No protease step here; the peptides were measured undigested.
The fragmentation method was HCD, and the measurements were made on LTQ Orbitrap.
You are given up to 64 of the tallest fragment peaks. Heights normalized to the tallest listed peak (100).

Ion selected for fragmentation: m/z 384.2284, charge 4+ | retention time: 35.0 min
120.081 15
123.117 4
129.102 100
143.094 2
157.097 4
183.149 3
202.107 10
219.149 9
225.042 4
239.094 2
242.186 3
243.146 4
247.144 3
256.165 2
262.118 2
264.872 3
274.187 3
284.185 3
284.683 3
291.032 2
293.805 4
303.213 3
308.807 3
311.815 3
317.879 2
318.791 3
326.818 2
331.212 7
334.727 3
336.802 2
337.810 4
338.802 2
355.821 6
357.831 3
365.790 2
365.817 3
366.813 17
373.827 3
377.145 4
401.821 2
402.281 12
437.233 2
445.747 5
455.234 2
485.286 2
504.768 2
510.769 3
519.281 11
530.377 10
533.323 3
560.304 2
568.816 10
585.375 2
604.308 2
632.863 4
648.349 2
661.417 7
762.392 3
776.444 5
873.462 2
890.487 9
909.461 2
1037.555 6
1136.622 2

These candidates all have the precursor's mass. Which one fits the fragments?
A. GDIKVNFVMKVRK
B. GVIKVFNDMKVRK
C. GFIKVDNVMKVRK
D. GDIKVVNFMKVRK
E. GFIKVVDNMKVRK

Answer: B, GVIKVFNDMKVRK. Match counts for b and y ions: 5 for A, 14 for B, 5 for C, 5 for D and 7 for E.

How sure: 0.99
Matched peaks: 120.08 = imm(F), 129.10 = a2, 157.10 = b2, 219.15 = int. VF-CO, 242.19 = a3, 247.14 = int. VF, 262.12 = int. FN, 303.21 = y2, 331.21 = y5^2, 377.15 = int. FND, 402.28 = y3, 437.23 = y7-NH3^2, 445.75 = y7^2, 510.77 = y8-NH3^2, 519.28 = y8^2, 530.38 = y4, 560.30 = y9-NH3^2, 568.82 = y9^2, 632.86 = y10^2, 661.42 = y5, 776.44 = y6, 873.46 = y7-NH3, 890.49 = y7, 1037.56 = y8, 1136.62 = y9